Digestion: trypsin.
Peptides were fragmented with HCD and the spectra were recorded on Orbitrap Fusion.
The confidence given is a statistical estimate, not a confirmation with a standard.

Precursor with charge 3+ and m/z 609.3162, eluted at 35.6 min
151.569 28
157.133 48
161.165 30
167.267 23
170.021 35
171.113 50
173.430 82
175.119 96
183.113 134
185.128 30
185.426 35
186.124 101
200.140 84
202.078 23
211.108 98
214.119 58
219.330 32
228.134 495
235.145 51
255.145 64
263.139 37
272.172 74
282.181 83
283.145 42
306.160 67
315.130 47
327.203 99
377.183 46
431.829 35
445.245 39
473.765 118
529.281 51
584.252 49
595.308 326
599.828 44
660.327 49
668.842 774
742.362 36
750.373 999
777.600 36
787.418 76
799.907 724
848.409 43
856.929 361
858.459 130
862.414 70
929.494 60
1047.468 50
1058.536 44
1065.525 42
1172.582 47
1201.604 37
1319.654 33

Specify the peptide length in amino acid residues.
Number of residues: 16.

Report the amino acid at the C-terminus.
Arginine [R].

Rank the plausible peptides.
INVYFNEAAGGRYVPR
Certainty: near certain

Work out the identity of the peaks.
{"175.119": "y1+", "272.172": "y2+", "186.124": "y3++", "473.765": "y9++", "595.308": "y11++", "668.842": "y12++", "750.373": "y13++", "799.907": "y14++", "856.929": "y15++", "228.134": "b2+", "327.203": "b3+", "255.145": "y2-NH3+", "787.418": "y7-NH3+", "858.459": "y8-NH3+", "929.494": "y9-NH3+", "1058.536": "y10-NH3+", "529.281": "y10-H2O++", "1172.582": "y11-NH3+", "1319.654": "y12-NH3+", "660.327": "y12-NH3++", "848.409": "y15-NH3++", "211.108": "b2-NH3+", "862.414": "b7-H2O+", "200.140": "a2+", "214.119": "int. NV", "235.145": "int. VY-CO", "263.139": "int. VY", "315.130": "int. NEA", "377.183": "int. NVY"}

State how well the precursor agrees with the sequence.
The calculated m/z equals 609.3163; accordingly, the error equals -0.2 ppm.